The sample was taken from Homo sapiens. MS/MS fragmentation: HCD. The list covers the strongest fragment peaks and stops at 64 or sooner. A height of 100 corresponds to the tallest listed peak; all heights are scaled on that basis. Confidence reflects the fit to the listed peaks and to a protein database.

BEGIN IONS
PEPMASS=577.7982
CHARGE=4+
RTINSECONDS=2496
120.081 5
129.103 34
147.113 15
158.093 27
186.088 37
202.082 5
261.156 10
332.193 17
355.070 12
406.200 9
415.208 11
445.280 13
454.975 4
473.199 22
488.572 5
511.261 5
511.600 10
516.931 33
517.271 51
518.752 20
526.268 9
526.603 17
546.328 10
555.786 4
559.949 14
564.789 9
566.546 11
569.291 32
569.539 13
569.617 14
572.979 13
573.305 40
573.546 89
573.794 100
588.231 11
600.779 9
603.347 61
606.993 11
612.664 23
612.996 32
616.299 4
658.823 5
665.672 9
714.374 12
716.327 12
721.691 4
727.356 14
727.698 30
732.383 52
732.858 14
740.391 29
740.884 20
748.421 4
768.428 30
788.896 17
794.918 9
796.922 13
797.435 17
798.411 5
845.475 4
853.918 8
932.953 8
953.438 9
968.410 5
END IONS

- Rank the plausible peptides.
  1. KNDDDKLTEKEFIEGTLANK 99%

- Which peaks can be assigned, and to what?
  573.794: parent-NH3^4+ isotope | 573.546: parent-NH3^4+ | 603.347: y6 | 732.383: y7 | 573.305: parent-H2O^4+ | 186.088: int(AN) | 129.103: y1-H2O | 569.291: b14^3+ | 612.996: y16^3+ isotope | 740.391: y13^2+ | 158.093: int(AN-CO) | 612.664: y16^3+ | 473.199: b4 | 788.896: b13^2+ | 332.193: y3 | 147.113: y1 | 727.356: y19^3+ | 796.922: y14^2+ | 445.280: y4 | 716.327: b6 | 714.374: y7-H2O | 415.208: b7^2+ | 588.231: b5 | 546.328: y5 | 261.156: y2 | 526.268: b13^3+ | 406.200: b7-H2O^2+ | 658.823: b11^2+ | 120.081: Imm-F | 488.572: b12^3+ | 845.475: y8

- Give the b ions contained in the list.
  b4, b5, b6, b7, b11, b12, b13 and b14.

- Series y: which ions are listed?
  y1, y2, y3, y4, y5, y6, y7, y8, y13, y14, y16 and y19.